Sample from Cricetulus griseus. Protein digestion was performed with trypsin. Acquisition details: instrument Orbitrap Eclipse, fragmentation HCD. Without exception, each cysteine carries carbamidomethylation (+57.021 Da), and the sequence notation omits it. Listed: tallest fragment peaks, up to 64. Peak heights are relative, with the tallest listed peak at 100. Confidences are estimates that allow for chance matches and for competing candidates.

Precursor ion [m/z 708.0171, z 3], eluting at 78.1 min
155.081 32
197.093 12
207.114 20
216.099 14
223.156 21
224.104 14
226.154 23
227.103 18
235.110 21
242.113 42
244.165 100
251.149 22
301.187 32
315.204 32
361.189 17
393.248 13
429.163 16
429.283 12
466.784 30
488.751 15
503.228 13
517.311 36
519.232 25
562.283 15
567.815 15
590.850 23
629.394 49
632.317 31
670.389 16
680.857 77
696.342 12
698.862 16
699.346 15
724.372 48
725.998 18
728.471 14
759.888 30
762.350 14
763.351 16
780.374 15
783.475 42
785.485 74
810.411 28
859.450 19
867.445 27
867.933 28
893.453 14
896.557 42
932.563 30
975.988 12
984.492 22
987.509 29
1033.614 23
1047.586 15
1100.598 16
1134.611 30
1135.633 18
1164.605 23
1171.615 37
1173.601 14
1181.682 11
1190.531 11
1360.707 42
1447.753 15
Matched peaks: 244.165 y2+ +PK; 301.187 y3+ +G; 429.283 y4+ +K; 629.394 y6+ +SL; 315.204 y6++; 728.471 y7+ +V; 785.485 y8+ +G; 393.248 y8++; 932.563 y9+ +F; 466.784 y9++; 1047.586 y10+ +D; 1134.611 y11+ +S; 567.815 y11++; 1360.707 y13+ +PE; 680.857 y13++; 1447.753 y14+ +S; 724.372 y14++; 759.888 y15++ +A; 810.411 y16++ +T; 867.445 y17++ +N; 984.492 y19++ +SF; 155.081 b2+ +GP; 242.113 b3+ +S; 503.228 b5+ +FN; 762.350 b8+ +TAS; 226.154 y2-H2O+; 975.988 y19-NH3++; 224.104 b3-H2O+; 207.114 int. SF-CO; 216.099 int. NT; 227.103 int. PE; 235.110 int. SF; 429.163 int. PESD
Peptide call: GPSFNTASPESDFGVSLKGPK
Estimated probability: 0.99
Mods: none
Bonds covered: 16 of 20